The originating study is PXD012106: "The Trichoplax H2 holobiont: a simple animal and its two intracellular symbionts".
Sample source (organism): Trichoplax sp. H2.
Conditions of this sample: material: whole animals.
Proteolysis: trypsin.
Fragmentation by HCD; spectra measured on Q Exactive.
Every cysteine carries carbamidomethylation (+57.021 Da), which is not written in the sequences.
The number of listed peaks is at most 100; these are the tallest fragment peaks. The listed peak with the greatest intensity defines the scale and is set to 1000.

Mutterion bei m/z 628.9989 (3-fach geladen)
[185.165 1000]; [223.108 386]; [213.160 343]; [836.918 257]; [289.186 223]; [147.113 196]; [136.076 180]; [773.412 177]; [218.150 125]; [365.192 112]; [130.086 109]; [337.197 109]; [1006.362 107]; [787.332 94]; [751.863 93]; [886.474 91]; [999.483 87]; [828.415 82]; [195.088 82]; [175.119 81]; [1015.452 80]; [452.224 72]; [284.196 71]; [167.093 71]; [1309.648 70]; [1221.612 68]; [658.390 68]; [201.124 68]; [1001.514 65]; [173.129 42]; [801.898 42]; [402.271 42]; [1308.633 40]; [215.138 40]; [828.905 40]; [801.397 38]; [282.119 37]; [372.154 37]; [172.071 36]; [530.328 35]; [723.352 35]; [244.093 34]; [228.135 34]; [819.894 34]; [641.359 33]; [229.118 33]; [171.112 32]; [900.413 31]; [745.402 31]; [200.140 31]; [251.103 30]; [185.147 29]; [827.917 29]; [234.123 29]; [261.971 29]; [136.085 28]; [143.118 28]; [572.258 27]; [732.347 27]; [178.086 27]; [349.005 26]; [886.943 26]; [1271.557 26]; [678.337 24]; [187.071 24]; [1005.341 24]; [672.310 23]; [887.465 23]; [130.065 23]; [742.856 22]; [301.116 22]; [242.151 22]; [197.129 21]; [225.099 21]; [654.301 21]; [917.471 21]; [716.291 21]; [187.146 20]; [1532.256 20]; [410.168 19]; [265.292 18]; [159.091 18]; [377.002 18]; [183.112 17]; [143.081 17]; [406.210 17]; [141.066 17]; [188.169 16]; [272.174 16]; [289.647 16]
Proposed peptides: {"IVAVGHSGYDIDQQIAAK": "99%"}
Modified residues: none
Elemental formula: C83H133N23O27
Calculated mass: 1883.9741 Da
Bonds covered: 15 of 17
Precursor neutral mass: 1883.975 Da
Order not shown by the fragments: I1-V2, G8-Y9
Identified fragments: 130.086 y(1)-NH3+ | 136.076 imm(Y) | 143.081 int. AA | 143.118 int. VA-CO | 147.113 y(1)+ | 167.093 int. GH-CO | 171.112 int. VA | 185.165 a(2)+ | 195.088 int. GH | 200.140 y(2)-H2O+ | 201.124 y(2)-NH3+ | 213.160 b(2)+ | 218.150 y(2)+ | 225.099 int. HS | 228.135 int. AVG | 229.118 int. DI | 242.151 int. QI | 244.093 int. DQ | 282.119 int. GHS | 284.196 b(3)+ | 289.186 y(3)+ | 365.192 int. AVGH | 372.154 int. DQQ | 402.271 y(4)+ | 530.328 y(5)+ | 641.359 y(6)-NH3+ | 658.390 y(6)+ | 678.337 b(13)++ | 723.352 y(13)++ | 742.856 y(14)-H2O++ | 751.863 y(14)++ | 773.412 y(7)+ | 801.397 y(15)++ | 801.898 y(15)++ isotope | 827.917 y(16)-H2O++ | 836.918 y(16)++ | 999.483 b(10)+ | 1001.514 y(9)+ | 1221.612 y(11)+ | 1308.633 y(12)+